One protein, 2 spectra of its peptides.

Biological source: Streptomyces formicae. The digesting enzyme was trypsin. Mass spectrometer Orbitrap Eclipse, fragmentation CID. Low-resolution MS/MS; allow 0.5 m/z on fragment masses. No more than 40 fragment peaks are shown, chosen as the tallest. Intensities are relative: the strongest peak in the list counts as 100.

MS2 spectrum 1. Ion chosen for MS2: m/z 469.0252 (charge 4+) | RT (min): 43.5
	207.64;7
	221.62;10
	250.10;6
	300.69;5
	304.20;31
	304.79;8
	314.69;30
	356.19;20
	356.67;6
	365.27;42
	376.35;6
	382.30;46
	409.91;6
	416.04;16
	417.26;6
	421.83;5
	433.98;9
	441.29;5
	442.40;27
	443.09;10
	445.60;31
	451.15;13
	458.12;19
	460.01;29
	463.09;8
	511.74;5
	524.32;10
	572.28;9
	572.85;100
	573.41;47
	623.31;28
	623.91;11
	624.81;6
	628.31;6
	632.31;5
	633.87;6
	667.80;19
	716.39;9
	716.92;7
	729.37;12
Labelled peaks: b1^2 at 221.62, y2^2 at 304.20, b3^2 at 314.69, b4^2 at 365.27, y7^3 at 382.30, y8^3 at 416.04, b1 at 442.40, y6^2 at 524.32, y7^2 at 572.85, y8^2 at 623.31, b3 at 628.31, b9^2 at 633.87, y10^2 at 716.39, b4 at 729.37
First choice: [TMTpro]-HGETPLTPEK[TMTpro]R (prob. 0.99)

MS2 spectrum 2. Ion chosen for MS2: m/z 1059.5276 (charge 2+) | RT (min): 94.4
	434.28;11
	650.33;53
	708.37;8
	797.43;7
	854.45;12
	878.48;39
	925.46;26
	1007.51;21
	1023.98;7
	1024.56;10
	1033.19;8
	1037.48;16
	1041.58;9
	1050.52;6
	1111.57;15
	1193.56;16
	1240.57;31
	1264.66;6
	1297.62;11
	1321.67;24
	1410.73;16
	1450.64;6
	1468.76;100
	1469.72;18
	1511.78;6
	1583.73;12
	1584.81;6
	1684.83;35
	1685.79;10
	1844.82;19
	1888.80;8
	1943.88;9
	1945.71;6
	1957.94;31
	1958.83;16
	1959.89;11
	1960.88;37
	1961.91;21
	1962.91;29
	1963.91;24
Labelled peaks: b1 at 434.28, b3 at 650.33, y6 at 708.37, b4 at 797.43, b5 at 854.45, y8 at 878.48, b6 at 925.46, y9 at 1007.51, prec-H2O^2 at 1050.52, b7 at 1111.57, y10 at 1193.56, b8 at 1240.57, y11 at 1264.66, b9 at 1297.62, y12 at 1321.67, b10 at 1410.73, y13-H2O at 1450.64, y13 at 1468.76, y13 13C at 1469.72, b11 at 1511.78, y14 at 1583.73, y14 13C at 1584.81, y15 at 1684.83, y15 13C at 1685.79, b14 at 1844.82, b15 at 1943.88
First choice: [TMTpro]-ETDFGAWEGLTFGEVR (prob. 0.99)

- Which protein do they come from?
  Phosphoglycerate mutase family (KY5_2358c, A0A291Q780).

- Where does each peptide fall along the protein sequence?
  HGETPLTPEKR (221-231), ETDFGAWEGLTFGEVR (297-312).

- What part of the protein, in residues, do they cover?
  covered=27; length=416 residues; coverage=6%